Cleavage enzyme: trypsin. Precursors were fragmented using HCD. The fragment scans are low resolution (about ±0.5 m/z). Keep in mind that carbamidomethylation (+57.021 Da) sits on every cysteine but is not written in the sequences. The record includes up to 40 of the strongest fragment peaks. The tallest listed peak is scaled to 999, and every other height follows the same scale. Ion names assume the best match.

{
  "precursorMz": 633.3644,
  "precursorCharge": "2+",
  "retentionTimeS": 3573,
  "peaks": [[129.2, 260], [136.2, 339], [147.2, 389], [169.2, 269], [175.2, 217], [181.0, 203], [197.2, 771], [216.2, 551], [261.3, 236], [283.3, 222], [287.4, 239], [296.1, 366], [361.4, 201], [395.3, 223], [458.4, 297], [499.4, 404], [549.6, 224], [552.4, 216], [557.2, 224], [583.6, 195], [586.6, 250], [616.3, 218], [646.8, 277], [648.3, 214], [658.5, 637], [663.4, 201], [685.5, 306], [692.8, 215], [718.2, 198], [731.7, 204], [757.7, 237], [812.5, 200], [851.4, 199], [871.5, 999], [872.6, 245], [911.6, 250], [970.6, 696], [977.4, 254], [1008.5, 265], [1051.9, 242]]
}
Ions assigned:
mz,ion
169.2,a2
175.2,y1
197.2,b2
296.1,b3
361.4,y3
395.3,b4
458.4,y4
557.2,y5
658.5,y6
757.7,y7
871.5,y8
872.6,y8 M+1
970.6,y9
Proposed peptides:
1. VPVVNVTVPEGR [very strong, 99%]
PTMs: none
Chemical formula: C56H96N16O17
Share of listed intensity explained: 44%
Bond coverage: 9 of 11
Order not fixed by the main ion series: V1-P2, E10-G11